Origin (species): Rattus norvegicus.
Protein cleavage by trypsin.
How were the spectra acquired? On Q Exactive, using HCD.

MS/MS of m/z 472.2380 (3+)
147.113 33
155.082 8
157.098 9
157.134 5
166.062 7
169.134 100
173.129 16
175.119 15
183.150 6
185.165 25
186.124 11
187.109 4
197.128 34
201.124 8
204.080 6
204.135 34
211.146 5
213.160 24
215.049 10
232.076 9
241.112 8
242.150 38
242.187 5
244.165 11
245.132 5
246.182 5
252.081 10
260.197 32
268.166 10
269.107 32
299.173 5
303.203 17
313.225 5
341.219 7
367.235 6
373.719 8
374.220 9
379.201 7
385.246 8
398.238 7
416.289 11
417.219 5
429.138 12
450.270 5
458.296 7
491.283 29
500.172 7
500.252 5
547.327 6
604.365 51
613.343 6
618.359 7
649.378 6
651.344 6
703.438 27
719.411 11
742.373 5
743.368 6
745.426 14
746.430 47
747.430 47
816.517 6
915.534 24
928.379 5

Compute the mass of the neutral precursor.
Mass (neutral) 1413.692 Da, computed as (m/z − 1.00728) × 3.

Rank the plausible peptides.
{"AC(+57.02)MHPVTAMLVGK": "confident"}

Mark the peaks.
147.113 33 y1
155.082 8 ?
157.098 9 ?
157.134 5 ?
166.062 7 ?
169.134 100 ?
173.129 16 ?
175.119 15 ?
183.150 6 ?
185.165 25 ?
186.124 11 y2-H2O
187.109 4 y2-NH3
197.128 34 ?
201.124 8 ?
204.080 6 a2
204.135 34 y2
211.146 5 ?
213.160 24 ?
215.049 10 ?
232.076 9 b2
241.112 8 ?
242.150 38 ?
242.187 5 ?
244.165 11 ?
245.132 5 ?
246.182 5 ?
252.081 10 ?
260.197 32 ?
268.166 10 ?
269.107 32 ?
299.173 5 ?
303.203 17 y3
313.225 5 ?
341.219 7 ?
367.235 6 ?
373.719 8 ?
374.220 9 ?
379.201 7 ?
385.246 8 ?
398.238 7 ?
416.289 11 y4
417.219 5 ?
429.138 12 ?
450.270 5 ?
458.296 7 ?
491.283 29 ?
500.172 7 b4
500.252 5 ?
547.327 6 y5
604.365 51 ?
613.343 6 ?
618.359 7 y6
649.378 6 ?
651.344 6 ?
703.438 27 ?
719.411 11 y7
742.373 5 ?
743.368 6 ?
745.426 14 ?
746.430 47 ?
747.430 47 ?
816.517 6 ?
915.534 24 y9
928.379 5 ?

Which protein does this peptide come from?
Leukotriene A-4 hydrolase (Lta4h, P30349), residues 594 to 606.